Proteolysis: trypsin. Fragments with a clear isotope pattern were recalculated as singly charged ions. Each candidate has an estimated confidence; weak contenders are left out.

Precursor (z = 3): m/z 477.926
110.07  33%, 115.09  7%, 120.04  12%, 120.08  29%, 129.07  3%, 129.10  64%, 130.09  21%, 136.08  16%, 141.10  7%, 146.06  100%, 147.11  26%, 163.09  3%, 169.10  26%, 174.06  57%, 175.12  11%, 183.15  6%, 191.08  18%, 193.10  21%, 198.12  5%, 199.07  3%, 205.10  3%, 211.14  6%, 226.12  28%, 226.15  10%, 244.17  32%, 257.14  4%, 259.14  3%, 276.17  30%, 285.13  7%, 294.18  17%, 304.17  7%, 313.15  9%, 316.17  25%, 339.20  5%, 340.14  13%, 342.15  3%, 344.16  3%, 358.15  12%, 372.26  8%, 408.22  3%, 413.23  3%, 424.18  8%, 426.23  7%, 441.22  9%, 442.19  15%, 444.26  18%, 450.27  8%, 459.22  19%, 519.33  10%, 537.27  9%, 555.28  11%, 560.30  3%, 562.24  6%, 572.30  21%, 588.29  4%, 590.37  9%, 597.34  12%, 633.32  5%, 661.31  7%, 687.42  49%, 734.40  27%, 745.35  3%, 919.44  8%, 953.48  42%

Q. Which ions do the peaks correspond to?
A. 147.11 = y1+ | 244.17 = y2+ | 372.26 = y3+ | 519.33 = y4+ | 590.37 = y5+ | 687.42 = y6+ | 211.14 = b2+ | 339.20 = b3+ | 426.23 = b4+ | 555.28 = b5+ | 745.35 = b6+ | 129.10 = y1-H2O+ | 130.09 = y1-NH3+ | 226.15 = y2-H2O+ | 408.22 = b4-H2O+ | 537.27 = b5-H2O+ | 183.15 = a2+ | 313.15 = int PQS | 316.17 = int PAF | 442.19 = int PQSE | 444.26 = int PAFK | 120.08 = F immonium

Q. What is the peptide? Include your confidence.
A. IPQSEW(kyn)PAFKPK [90%]